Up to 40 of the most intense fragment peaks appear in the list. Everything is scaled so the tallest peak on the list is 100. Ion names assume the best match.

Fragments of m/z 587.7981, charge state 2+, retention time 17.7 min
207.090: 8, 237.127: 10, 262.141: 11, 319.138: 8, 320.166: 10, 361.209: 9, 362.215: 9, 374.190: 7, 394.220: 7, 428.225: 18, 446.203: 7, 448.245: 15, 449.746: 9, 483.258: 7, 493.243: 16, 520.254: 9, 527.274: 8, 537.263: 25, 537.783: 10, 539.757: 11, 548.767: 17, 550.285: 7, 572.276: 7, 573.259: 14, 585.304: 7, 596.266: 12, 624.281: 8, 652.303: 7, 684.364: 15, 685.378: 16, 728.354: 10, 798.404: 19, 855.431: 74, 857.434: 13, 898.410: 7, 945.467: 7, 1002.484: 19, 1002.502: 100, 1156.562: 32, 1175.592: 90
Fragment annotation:
262.141: y2+ +DK
361.209: y3+ +V
448.245: y4+ +S
585.304: y5+ +H
684.364: y6+ +V
798.404: y7+ +N
855.431: y8+ +G
428.225: y8++
1002.502: y9+ +F
537.263: y10++ +A
320.166: b3+ +TAF
493.243: y9-NH3++
572.276: b6-H2O+
573.259: b6-NH3+
319.138: internal FGN
Interpretation: TAFGNVHSVDK
ID confidence: 99%
Also possible: none
Mods: none | Mass error: +3.2 ppm | Bond coverage: 9 of 10 | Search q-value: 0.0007 | Species: Flavobacterium johnsoniae | Observed mass: 1173.582 Da | Peptide ends: one end was not made by the enzyme | Residues whose order the peaks leave open: D10-K11

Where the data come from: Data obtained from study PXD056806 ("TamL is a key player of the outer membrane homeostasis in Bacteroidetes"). The sample was sourced from Flavobacterium johnsoniae. Recorded for this sample: medium: CYE medium. Enzyme: trypsin. Source instrument: timsTOF Pro.